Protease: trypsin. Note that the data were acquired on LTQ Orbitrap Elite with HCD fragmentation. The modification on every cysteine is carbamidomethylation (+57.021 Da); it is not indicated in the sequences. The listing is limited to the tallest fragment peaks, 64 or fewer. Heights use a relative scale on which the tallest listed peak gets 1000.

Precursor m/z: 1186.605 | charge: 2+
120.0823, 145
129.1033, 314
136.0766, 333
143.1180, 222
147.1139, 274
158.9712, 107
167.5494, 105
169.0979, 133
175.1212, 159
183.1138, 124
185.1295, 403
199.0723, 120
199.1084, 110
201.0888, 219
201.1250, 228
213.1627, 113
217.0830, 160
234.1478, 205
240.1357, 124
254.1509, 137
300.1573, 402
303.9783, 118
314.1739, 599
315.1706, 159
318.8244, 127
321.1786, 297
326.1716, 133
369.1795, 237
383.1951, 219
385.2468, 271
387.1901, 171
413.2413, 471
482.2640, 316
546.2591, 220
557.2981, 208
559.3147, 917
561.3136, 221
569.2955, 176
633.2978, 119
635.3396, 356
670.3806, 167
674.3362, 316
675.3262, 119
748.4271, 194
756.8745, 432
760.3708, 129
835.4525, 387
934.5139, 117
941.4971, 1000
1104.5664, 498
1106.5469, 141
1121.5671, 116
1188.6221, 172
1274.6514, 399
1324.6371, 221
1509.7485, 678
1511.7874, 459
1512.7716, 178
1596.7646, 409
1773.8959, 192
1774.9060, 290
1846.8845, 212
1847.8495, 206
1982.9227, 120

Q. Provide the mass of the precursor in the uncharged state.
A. The value is 2371.195 Da, the product of (m/z − 1.00728) and 2.

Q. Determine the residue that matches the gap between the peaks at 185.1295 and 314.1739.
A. Between the peaks lies a gap of 129.0444, matching glutamate (E), for which the residue mass is 129.0426.

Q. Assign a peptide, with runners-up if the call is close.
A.
1. IAEVLSYSPEYDAVSLSNISSK [99%]

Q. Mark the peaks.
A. 129.10 -> y1-H2O+ | 136.08 -> imm(Y) | 147.11 -> y1+ | 185.13 -> b2+ | 234.15 -> y2+ | 300.16 -> internal AEV | 314.17 -> b3+ | 315.17 -> internal LSN | 321.18 -> y3+ | 385.25 -> a4+ | 413.24 -> b4+ | 635.34 -> y6+ | 748.43 -> y7+ | 835.45 -> y8+ | 934.51 -> y9+ | 1509.75 -> y14+ | 1596.76 -> y15+ | 1846.88 -> y17+

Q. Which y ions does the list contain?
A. y1, y2, y3, y6, y7, y8, y9, y14, y15 and y17.

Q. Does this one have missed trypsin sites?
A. None.

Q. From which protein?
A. Mitochondrial 54S ribosomal protein YmL40 (MRPL40, Q5A6S0), residues 75 to 96.

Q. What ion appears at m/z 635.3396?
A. m/z 635.3396 is y6+: the last 6 residues (SNISSK), charge 1+.